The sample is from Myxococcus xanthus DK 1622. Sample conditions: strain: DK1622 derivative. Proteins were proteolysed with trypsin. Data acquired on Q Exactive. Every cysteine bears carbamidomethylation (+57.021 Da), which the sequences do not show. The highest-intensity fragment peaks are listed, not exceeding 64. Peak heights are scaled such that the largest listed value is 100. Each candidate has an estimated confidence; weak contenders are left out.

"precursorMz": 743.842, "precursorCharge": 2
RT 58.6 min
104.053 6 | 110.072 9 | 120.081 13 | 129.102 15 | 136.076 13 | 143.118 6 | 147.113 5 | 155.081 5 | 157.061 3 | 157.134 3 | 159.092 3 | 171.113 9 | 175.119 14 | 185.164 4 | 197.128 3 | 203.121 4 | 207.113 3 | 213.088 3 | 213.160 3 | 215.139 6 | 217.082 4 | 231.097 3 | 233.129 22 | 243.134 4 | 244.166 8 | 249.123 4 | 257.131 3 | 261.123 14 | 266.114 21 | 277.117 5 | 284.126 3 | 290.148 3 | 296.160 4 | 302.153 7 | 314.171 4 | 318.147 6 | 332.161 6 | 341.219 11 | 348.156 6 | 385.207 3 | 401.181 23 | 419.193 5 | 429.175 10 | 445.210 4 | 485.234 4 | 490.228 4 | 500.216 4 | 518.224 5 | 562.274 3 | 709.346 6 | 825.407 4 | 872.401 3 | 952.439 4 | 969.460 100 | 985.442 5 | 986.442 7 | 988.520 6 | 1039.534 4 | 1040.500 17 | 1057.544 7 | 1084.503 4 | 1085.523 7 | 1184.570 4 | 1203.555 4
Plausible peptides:
#1 EGPYAPYFQMQR (prob. 0.99)
Molecular formula: C68H95N17O19S | Calculated mass: 1485.6711 Da | Explained intensity: 56% | Bond coverage: 7 of 11 | Protein: Glutamate--tRNA ligase (gltX, Q1D8Y1) | Position in protein: 77-88 | Organism: Myxococcus xanthus | Order not shown by the fragments: E1-P3, Q9-Q11
Peak labels:
104.053 6 (imm. M) | 110.072 9 (unknown) | 120.081 13 (imm. F) | 129.102 15 (unknown) | 136.076 13 (imm. Y) | 143.118 6 (unknown) | 147.113 5 (unknown) | 155.081 5 (int GP) | 157.061 3 (unknown) | 157.134 3 (unknown) | 159.092 3 (unknown) | 171.113 9 (unknown) | 175.119 14 (y1) | 185.164 4 (unknown) | 197.128 3 (unknown) | 203.121 4 (unknown) | 207.113 3 (unknown) | 213.088 3 (unknown) | 213.160 3 (unknown) | 215.139 6 (unknown) | 217.082 4 (unknown) | 231.097 3 (unknown) | 233.129 22 (int PY-CO) | 243.134 4 (unknown) | 244.166 8 (unknown) | 249.123 4 (unknown) | 257.131 3 (unknown) | 261.123 14 (int PY) | 266.114 21 (b3-H2O) | 277.117 5 (unknown) | 284.126 3 (b3) | 290.148 3 (unknown) | 296.160 4 (unknown) | 302.153 7 (unknown) | 314.171 4 (unknown) | 318.147 6 (int GPY) | 332.161 6 (int PYA) | 341.219 11 (unknown) | 348.156 6 (unknown) | 385.207 3 (unknown) | 401.181 23 (unknown) | 419.193 5 (unknown) | 429.175 10 (b4-H2O) | 445.210 4 (unknown) | 485.234 4 (y7²⁺) | 490.228 4 (a5) | 500.216 4 (b5-H2O) | 518.224 5 (b5) | 562.274 3 (y4) | 709.346 6 (y5) | 825.407 4 (unknown) | 872.401 3 (y6) | 952.439 4 (y7-NH3) | 969.460 100 (y7) | 985.442 5 (unknown) | 986.442 7 (unknown) | 988.520 6 (unknown) | 1039.534 4 (unknown) | 1040.500 17 (y8) | 1057.544 7 (unknown) | 1084.503 4 (unknown) | 1085.523 7 (unknown) | 1184.570 4 (unknown) | 1203.555 4 (y9)